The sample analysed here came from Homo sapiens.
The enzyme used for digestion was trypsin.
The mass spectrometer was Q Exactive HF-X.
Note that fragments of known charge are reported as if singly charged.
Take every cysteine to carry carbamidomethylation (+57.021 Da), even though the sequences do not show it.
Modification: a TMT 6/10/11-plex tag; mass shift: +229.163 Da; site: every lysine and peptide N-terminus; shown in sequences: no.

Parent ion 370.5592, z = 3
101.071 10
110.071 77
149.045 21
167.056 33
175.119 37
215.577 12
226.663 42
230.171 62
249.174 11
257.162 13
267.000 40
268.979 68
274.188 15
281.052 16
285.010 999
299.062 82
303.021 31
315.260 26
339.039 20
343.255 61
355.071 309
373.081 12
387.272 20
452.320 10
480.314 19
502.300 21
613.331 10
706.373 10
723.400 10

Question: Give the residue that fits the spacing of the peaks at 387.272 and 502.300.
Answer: The gap equals 115.028 and corresponds to aspartate (D), which has a residue mass of 115.027.

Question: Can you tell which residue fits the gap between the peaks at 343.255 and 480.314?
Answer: A difference of 137.059 is observed; it matches histidine (H), residue mass 137.059.

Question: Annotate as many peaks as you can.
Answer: 175.119: y1 +R; 274.188: y2 +V; 387.272: y3 +I; 502.300: y4 +D; 343.255: b1 +L; 480.314: b2 +H; 723.400: b4 +QD; 257.162: y2-NH3; 613.331: y5-NH3; 706.373: b4-NH3; 315.260: a1; 452.320: a2; 101.071: immonium Q; 110.071: immonium H; 230.171: cleaved tag

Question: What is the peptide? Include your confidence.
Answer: LHQDIVR
Certainty: 98%

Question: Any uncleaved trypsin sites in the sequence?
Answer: Missed cleavages: none.

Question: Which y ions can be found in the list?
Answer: y1, y2, y3 and y4.

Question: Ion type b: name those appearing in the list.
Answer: b1, b2 and b4.